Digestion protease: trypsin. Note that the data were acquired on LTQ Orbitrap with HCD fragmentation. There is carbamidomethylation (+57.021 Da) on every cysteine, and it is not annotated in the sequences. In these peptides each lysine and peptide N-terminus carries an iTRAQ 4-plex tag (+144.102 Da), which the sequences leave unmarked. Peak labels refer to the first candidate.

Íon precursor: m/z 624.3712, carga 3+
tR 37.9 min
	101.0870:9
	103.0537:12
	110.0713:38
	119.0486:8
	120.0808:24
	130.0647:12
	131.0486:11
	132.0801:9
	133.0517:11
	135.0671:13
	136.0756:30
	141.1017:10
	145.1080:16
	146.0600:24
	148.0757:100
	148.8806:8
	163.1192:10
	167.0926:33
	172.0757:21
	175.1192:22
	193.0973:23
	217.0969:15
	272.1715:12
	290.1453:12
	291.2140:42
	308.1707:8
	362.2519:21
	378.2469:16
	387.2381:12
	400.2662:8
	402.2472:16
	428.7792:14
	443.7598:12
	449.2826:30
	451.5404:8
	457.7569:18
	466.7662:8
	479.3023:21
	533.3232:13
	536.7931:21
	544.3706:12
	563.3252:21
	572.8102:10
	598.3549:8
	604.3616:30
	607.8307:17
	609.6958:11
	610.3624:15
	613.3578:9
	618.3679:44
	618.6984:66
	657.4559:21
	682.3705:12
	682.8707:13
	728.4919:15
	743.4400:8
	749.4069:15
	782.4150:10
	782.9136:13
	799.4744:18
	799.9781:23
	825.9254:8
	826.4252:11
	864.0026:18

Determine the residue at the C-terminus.
The residue is arginine (R).

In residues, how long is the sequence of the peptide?
The peptide has 14 residues.

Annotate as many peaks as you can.
whole tag (145.1080), y1+ (175.1192), y2+ (272.1715), b2+ (387.2381), y6++ (400.2662), y7++ (428.7792), b6++ (457.7569), y8++ (479.3023), y13+++ (533.3232), b8++ (536.7931), y3+ (544.3706), b10++ (607.8307), prec-H2O+++ (618.3679), prec-NH3+++ (618.6984), y4+ (657.4559), y5+ (728.4919), y13++ (799.4744), y13++ 13C (799.9781)

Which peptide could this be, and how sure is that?
ELLREETGAALKPR (0.99)